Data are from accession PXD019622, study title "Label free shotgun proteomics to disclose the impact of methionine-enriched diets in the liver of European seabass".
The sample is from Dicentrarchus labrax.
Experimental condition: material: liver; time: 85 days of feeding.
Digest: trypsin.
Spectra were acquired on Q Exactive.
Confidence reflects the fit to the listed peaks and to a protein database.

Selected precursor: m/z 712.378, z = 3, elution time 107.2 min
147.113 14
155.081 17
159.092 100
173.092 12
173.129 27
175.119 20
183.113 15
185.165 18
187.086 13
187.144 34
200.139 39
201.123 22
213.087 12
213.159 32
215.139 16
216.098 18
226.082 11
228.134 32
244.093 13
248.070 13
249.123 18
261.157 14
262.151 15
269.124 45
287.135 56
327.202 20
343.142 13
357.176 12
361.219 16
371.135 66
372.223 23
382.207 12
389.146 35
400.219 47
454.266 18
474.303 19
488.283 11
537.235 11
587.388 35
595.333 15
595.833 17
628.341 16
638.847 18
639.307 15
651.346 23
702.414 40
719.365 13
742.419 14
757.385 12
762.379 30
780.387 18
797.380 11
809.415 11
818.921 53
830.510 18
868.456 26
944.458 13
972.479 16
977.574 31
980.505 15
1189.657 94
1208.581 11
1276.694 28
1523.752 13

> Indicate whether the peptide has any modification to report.
Yes, it is modified: carbamidomethylation on C8.

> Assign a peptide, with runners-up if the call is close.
{"ATNLVLSC[Carbamidomethyl]SPDFKDIIVSR": "99%"}

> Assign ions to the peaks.
155.081 [b2-H2O], 173.092 [b2], 173.129 [internal LS-CO], 175.119 [y1], 183.113 [internal LS-H2O], 185.165 [internal LV-CO], 200.139 [internal NL-CO], 201.123 [internal LS], 213.087 [internal PD], 213.159 [internal LV], 216.098 [internal TN], 228.134 [internal NL], 248.070 [internal SC[Carbamidomethyl]], 262.151 [y2], 269.124 [b3-H2O], 287.135 [b3], 327.202 [internal NLV], 361.219 [y3], 372.223 [a4], 382.207 [b4-H2O], 400.219 [b4], 474.303 [y4], 587.388 [y5], 595.333 [y10^2+], 595.833 [y10^2+ 13C], 638.847 [y11^2+], 702.414 [y6], 762.379 [y13^2+], 818.921 [y14^2+], 830.510 [y7], 868.456 [y15^2+], 977.574 [y8], 1189.657 [y10], 1276.694 [y11], 1523.752 [y13]

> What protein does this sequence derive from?
Soluble calcium-activated nucleotidase 1 (cant1a, A0A8C4HDH8), residues 342 to 360.

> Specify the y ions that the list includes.
y1, y2, y3, y4, y5, y6, y7, y8, y10, y11, y13, y14 and y15.

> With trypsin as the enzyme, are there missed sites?
Yes; the enzyme missed 1, after K13.